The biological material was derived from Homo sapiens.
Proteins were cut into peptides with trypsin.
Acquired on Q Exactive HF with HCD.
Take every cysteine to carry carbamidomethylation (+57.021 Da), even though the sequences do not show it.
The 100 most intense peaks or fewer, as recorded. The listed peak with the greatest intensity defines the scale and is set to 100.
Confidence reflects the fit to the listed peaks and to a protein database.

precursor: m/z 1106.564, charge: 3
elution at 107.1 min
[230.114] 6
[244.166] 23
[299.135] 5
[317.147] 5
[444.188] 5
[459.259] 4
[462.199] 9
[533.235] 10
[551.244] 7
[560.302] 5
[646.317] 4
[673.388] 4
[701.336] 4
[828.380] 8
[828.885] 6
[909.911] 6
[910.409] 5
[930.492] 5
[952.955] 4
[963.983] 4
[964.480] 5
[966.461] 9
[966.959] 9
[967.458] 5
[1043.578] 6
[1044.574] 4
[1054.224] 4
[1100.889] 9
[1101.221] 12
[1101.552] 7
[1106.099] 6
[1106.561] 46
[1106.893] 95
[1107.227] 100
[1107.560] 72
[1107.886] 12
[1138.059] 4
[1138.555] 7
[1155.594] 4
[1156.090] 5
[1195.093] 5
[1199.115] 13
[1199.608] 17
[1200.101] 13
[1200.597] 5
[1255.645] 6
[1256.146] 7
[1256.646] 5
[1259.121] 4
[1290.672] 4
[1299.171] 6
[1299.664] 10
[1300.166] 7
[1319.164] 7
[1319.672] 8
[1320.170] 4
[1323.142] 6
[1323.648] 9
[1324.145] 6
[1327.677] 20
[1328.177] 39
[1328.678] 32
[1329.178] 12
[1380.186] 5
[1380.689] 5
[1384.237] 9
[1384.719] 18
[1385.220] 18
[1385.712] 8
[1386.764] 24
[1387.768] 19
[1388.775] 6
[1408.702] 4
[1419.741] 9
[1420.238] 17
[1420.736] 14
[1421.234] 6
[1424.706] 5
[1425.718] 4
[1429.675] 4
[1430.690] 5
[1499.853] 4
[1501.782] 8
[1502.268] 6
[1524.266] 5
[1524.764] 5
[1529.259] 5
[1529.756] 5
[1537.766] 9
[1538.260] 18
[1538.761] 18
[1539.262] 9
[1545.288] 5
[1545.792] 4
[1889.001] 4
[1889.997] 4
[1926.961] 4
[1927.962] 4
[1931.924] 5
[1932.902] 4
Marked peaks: 244.166 y2, 459.259 y4, 560.302 y5, 673.388 y6, 930.492 y8, 1043.578 y9, 1386.764 y12, 1499.853 y13, 1926.961 y16, 963.983 y16^2, 1155.594 y20^2, 1199.115 y21^2, 1255.645 y22^2, 1299.171 y23^2, 1327.677 y24^2, 1384.237 y25^2, 1419.741 y26^2, 230.114 b3, 317.147 b4, 551.244 b6, 1931.924 b19, 1290.672 y23-NH3^2, 1319.164 y24-NH3^2, 299.135 b4-H2O, 462.199 b5-H2O, 533.235 b6-H2O, 646.317 b7-H2O, 1100.889 parent-NH3^3, 1106.561 parent^3, 964.480 y16^2 isotope, 1044.574 y9 isotope, 1101.221 parent-NH3^3 isotope, 1101.552 parent-NH3^3 2nd isotope, 1106.893 parent^3 isotope, 1107.227 parent^3 2nd isotope, 1107.560 parent^3 3rd isotope, 1156.090 y20^2 isotope, 1199.608 y21^2 isotope, 1200.101 y21^2 2nd isotope, 1200.597 y21^2 3rd isotope, 1256.146 y22^2 isotope, 1256.646 y22^2 2nd isotope, 1299.664 y23^2 isotope, 1300.166 y23^2 2nd isotope, 1319.672 y24-NH3^2 isotope, 1320.170 y24-NH3^2 2nd isotope, 1328.177 y24^2 isotope, 1328.678 y24^2 2nd isotope, 1329.178 y24^2 3rd isotope, 1387.768 y12 isotope, 1388.775 y12 2nd isotope, 1420.238 y26^2 isotope, 1420.736 y26^2 2nd isotope, 1421.234 y26^2 3rd isotope, 1927.962 y16 isotope
Top hit: SAASYALGSISVGNLPEYLPFVLQEITSQPK, carrying a potassium ion in place of a proton (+37.956 Da) at an undetermined site
Confidence: 0.90
Taxon: Homo sapiens